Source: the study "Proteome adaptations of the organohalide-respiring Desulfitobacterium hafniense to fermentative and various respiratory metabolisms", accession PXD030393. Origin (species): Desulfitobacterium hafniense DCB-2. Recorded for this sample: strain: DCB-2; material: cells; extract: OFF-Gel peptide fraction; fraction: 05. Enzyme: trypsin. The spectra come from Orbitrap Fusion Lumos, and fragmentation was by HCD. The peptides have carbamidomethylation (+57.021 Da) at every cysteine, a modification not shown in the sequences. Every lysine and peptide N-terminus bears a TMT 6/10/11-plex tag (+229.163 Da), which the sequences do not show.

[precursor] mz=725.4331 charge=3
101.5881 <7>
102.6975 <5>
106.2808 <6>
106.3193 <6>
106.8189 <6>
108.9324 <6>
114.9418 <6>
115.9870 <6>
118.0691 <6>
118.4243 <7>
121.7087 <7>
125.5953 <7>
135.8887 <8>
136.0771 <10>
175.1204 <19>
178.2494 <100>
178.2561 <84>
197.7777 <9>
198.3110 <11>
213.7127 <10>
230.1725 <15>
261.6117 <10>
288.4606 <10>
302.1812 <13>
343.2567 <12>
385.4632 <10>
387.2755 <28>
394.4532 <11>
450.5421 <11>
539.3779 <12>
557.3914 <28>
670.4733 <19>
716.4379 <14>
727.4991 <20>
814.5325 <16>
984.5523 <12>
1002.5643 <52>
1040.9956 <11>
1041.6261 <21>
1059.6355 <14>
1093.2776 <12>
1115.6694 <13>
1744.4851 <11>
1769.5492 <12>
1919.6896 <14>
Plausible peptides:
  LTILGSTGSIGTQTLDIVR (0.99)
Mods: only the fixed ones; Calculated monoisotopic mass: 2173.2521 Da; Explained intensity: 39%; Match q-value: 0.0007; Organism: Desulfitobacterium hafniense; Neutral mass: 2173.277 Da; Stretches of unproven order: T2-I3, T7-S9, G11-Q13, T14-D16, I17-V18
Annotation:
101.5881 <7> ?
102.6975 <5> ?
106.2808 <6> ?
106.3193 <6> ?
106.8189 <6> ?
108.9324 <6> ?
114.9418 <6> ?
115.9870 <6> ?
118.0691 <6> ?
118.4243 <7> ?
121.7087 <7> ?
125.5953 <7> ?
135.8887 <8> ?
136.0771 <10> ?
175.1204 <19> y1
178.2494 <100> ?
178.2561 <84> ?
197.7777 <9> ?
198.3110 <11> ?
213.7127 <10> ?
230.1725 <15> intact tag
261.6117 <10> ?
288.4606 <10> ?
302.1812 <13> ?
343.2567 <12> b1
385.4632 <10> ?
387.2755 <28> y3
394.4532 <11> ?
450.5421 <11> ?
539.3779 <12> b3-H2O
557.3914 <28> b3
670.4733 <19> b4
716.4379 <14> y6
727.4991 <20> b5
814.5325 <16> b6
984.5523 <12> y9-H2O
1002.5643 <52> y9
1040.9956 <11> ?
1041.6261 <21> b9-H2O
1059.6355 <14> b9
1093.2776 <12> ?
1115.6694 <13> ?
1744.4851 <11> ?
1769.5492 <12> ?
1919.6896 <14> ?